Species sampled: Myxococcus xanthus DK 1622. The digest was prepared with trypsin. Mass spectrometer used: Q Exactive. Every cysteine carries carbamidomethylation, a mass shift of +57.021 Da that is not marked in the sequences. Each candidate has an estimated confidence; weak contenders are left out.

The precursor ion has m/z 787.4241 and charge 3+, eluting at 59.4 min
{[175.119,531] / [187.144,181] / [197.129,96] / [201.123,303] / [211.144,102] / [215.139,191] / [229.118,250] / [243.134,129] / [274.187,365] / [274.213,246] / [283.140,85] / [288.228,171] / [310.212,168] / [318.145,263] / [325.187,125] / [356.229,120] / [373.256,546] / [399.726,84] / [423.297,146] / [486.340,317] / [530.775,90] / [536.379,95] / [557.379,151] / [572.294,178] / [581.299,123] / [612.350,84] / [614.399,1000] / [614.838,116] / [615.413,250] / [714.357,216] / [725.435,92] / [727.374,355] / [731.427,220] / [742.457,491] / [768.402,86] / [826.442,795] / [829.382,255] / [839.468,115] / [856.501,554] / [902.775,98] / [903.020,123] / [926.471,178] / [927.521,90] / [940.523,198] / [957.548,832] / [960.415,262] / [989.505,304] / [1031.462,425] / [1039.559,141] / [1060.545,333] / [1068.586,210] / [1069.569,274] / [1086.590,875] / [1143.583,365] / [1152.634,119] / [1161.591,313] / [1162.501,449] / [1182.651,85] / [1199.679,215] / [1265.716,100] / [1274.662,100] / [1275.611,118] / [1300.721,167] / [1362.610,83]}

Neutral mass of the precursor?
Mass (neutral) 2359.250 Da, computed as (m/z − 1.00728) × 3.

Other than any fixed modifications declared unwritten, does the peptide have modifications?
No, none to report.

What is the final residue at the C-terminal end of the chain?
R (arginine).

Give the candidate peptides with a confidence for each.
1) KVQAGQDVYATLETNQGAIVVR, 99%

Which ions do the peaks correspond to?
y1+	175.119
y2+	274.187
y3+	373.256
y4+	486.340
y5+	557.379
y6+	614.399
y7+	742.457
y8+	856.501
y9+	957.548
y10+	1086.590
y11+	1199.679
y12+	1300.721
b3+	356.229
b6+	612.350
b7+	727.374
b8+	826.442
b9+	989.505
b10+	1060.545
b10++	530.775
b11+	1161.591
b11++	581.299
y7-NH3+	725.435
y8-NH3+	839.468
y9-NH3+	940.523
y10-H2O+	1068.586
y10-NH3+	1069.569
y11-NH3+	1182.651
b2-NH3+	211.144
b11-H2O+	1143.583
b11-H2O++	572.294
int(TL-CO)	187.144
int(TL-H2O)	197.129
int(TL)	215.139
int(LE)	243.134

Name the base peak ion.
m/z 614.399 is identified as y6+, representing the last 6 residues (GAIVVR), charge 1+.

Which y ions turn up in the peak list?
y1, y2, y3, y4, y5, y6, y7, y8, y9, y10, y11 and y12.

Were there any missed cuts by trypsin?
The chain stayed uncut after K1, which makes 1.

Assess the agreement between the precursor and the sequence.
The m/z should be 787.4238 in theory, so the error is +0.4 ppm.